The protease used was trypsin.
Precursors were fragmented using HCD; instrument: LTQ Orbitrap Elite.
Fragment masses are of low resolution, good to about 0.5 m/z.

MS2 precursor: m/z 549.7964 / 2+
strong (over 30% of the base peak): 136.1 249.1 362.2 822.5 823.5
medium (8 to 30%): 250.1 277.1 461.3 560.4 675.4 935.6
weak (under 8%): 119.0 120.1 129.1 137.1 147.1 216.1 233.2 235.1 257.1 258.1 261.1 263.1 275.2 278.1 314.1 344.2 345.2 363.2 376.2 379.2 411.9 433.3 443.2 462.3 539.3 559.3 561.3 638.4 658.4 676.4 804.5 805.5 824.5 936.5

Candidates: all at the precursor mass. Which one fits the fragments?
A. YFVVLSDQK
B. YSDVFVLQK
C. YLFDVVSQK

Candidate C. How many b and y ions match? 5 for A, 4 for B and 13 for C.

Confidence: firm, 99%
Peak identities: 249.1 is a2; 822.5 is y7; 823.5 is y7 13C; 362.2 is y3; 277.1 is b2; 675.4 is y6; 461.3 is y4; 560.4 is y5; 935.6 is y8; 676.4 is y6 13C; 120.1 is Imm-F; 936.5 is y8 13C; 275.2 is y2; 561.3 is y5 13C; 147.1 is y1; 363.2 is y3 13C; 411.9 is y7²⁺; 462.3 is y4 13C; 539.3 is b4; 258.1 is y2-NH3; 658.4 is y6-NH3; 129.1 is y1-H2O; 805.5 is y7-NH3; 804.5 is y7-H2O; 638.4 is b5